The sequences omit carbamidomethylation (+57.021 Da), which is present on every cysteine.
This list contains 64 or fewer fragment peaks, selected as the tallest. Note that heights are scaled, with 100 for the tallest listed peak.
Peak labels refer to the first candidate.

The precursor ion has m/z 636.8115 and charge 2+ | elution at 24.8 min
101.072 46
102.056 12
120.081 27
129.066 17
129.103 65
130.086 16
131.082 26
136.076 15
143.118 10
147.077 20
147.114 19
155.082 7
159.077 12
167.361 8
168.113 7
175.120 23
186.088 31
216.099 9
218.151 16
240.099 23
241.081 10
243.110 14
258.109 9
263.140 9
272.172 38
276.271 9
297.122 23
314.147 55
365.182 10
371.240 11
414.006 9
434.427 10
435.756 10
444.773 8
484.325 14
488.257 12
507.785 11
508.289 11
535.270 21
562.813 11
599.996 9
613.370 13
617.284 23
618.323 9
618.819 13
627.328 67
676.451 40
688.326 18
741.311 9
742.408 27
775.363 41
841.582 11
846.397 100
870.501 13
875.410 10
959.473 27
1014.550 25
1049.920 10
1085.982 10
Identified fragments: 101.07 -> Q immonium, 102.06 -> E immonium, 186.09 -> b2+, 297.12 -> b3-NH3+, 314.15 -> b3+, 535.27 -> y10-H2O++, 617.28 -> y5+, 688.33 -> y6+, 775.36 -> y7+, 846.40 -> y8+, 959.47 -> y9+
Leading candidate: ANQIASAPRTED
Estimated confidence: very strong, 99%
Modified residues: none
Elemental formula: C51H85N17O21
Theoretical neutral mass: 1271.6106 Da
Protein: Photosystem I iron-sulfur center (psaC, P06251)
Peptide ends: one end was not made by the enzyme

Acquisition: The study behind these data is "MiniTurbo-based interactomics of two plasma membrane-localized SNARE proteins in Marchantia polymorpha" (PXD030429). Derived from Marchantia polymorpha. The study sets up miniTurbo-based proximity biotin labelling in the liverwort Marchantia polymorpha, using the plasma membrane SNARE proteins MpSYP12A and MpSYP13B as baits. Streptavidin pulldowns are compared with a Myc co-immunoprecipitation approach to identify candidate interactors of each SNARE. The protease here was trypsin. Spectra were recorded on Q Exactive using HCD fragmentation.